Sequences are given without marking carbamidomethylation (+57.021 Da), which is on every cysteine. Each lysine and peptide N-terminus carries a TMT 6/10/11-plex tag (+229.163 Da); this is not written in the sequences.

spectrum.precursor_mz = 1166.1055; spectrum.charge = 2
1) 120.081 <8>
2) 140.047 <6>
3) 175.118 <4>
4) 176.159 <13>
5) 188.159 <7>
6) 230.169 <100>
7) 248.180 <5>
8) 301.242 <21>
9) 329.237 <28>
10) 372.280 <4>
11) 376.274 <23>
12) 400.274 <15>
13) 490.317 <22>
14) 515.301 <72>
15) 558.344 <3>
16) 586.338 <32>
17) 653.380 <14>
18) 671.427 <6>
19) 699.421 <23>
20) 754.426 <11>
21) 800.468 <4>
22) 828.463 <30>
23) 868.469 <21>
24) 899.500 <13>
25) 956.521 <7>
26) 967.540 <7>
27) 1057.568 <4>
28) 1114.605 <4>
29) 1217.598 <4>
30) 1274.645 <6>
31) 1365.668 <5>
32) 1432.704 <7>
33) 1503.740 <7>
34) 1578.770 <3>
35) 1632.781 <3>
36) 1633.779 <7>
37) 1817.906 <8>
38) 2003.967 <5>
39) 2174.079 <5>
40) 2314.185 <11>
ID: VADALEAGTCFVNTYNK (0.99)
Mods: only the fixed ones | Chemical formula: C97[13C]8H165N23[15N]2O32S | Monoisotopic mass: 2330.1982 Da | Intensity explained: 86% | Cleavages seen: 16 of 16 | Protein match: 10-formyltetrahydrofolate dehydrogenase (NEMVEDRAFT_v1g200699, A7RQR3) | Position in protein: 821-837 | Neutral mass: 2330.196 Da | Order not shown by the fragments: none
Assigned peaks: y1 376.27; y2 490.32; y3 653.38; y4 754.43; y5 868.47; y6 967.54; y7 1114.61; y8 1274.65; y10 1432.70; y11 1503.74; y12 1632.78; b1 329.24; b2 400.27; b3 515.30; b4 586.34; b5 699.42; b6 828.46; b7 899.50; b8 956.52; b9 1057.57; b10 1217.60; a1 301.24; a2 372.28; a4 558.34; a5 671.43; a6 800.47; immonium F 120.08; cleaved tag 230.17

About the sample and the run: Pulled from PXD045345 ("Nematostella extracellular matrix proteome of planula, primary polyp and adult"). Sample from Nematostella vectensis. Digestion: trypsin. MS/MS acquired on Q Exactive.